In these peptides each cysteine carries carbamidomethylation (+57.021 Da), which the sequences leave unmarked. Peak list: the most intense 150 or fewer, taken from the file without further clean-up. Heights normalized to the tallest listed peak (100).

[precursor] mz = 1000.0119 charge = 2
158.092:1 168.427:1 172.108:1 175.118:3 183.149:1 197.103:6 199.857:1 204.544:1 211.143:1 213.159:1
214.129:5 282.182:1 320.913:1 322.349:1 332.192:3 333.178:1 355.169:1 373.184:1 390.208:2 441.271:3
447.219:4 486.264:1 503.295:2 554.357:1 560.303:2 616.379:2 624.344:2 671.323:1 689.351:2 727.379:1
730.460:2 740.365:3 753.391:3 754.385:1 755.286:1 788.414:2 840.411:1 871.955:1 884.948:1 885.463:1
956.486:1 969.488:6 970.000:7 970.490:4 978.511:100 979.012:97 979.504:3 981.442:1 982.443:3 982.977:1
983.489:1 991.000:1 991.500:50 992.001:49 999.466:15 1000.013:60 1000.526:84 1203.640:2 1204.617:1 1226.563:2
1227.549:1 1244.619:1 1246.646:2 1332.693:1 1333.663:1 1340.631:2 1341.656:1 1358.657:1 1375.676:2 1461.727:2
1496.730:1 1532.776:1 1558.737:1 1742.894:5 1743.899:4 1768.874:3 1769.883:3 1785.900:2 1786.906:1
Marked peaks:
175.118  y1 +R
390.208  y4 +GGT
503.295  y5 +L
616.379  y6 +L
1246.646  y11
1375.676  y12 +E
1785.900  y16
214.129  b2 +GR
624.344  b6
753.391  b7 +E
840.411  b8 +S
1226.563  b11 +EQE
1496.730  b13 +R(cit)L
158.092  y1-NH3
373.184  y4-NH3
486.264  y5-NH3
1358.657  y12-NH3
1558.737  y14-NH3
1768.874  y16-NH3
884.948  y16-NH3++
197.103  b2-NH3
740.365  b13-NH3++
991.000  precursor-H2O++
991.500  precursor-NH3++
1000.013  precursor++
282.182  int(PLA)
992.001  precursor-NH3++ isotope
1769.883  y16-NH3 isotope
1786.906  y16 isotope
Best candidate: GRPLAEESEQER(cit)LLGGTR (confidence 0.30) / GRPLAEESEQ(deam)ERLLGGTR (confidence 0.10)
Measured neutral mass: 1998.009 Da

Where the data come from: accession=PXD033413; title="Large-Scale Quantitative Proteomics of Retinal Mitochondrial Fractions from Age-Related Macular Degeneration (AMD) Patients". Biological source: Homo sapiens. Conditions of this sample: material: retinal pigment epithelium, organelle-enriched fraction; clinical group: early AMD (Minnesota Grading System stage 2). The digesting enzyme was trypsin. Note that the instrument was Orbitrap Fusion Lumos.